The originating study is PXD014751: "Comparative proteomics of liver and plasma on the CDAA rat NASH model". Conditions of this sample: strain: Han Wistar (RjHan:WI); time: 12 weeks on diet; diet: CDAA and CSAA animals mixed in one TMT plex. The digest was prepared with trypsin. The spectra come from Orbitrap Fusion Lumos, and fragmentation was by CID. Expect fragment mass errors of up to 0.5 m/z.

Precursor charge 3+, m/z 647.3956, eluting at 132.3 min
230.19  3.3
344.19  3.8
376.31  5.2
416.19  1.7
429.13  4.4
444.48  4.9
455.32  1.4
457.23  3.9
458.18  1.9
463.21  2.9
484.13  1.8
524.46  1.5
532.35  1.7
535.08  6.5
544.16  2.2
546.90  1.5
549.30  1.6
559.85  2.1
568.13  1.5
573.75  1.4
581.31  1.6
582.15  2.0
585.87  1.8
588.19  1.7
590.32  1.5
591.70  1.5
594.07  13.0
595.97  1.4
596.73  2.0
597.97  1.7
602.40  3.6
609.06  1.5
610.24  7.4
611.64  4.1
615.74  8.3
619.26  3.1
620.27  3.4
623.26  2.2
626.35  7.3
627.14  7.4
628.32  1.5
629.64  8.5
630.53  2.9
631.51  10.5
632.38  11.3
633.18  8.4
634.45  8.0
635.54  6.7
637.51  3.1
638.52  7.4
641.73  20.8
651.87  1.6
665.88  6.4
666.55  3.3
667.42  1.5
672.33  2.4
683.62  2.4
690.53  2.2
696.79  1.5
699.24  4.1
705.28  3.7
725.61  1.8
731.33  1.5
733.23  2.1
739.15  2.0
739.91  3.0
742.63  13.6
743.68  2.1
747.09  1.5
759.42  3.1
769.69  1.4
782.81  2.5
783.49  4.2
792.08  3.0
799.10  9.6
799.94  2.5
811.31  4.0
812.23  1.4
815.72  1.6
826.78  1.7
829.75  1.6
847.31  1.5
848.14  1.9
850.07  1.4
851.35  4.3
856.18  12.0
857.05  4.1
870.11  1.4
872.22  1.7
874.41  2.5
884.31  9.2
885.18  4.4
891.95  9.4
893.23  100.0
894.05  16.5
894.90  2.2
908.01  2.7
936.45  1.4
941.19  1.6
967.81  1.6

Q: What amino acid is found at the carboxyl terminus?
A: K (lysine).

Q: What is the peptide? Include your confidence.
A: (+229.16)-NISQSLTK(+229.16)FSK(+229.16) [0.99]

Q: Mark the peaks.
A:
641.73,parent-H2O^3
742.63,y9^2
799.10,y10^2
610.24,y3
535.08,y5^2
665.88,b8^2
376.31,y1
457.23,b2
344.19,b1
759.42,b5
463.21,y2
672.33,b4

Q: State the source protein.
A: Cytochrome P450 2C7 (Cyp2c7, P05179), residues 49 to 59 (other genes whose proteins hold it: 3).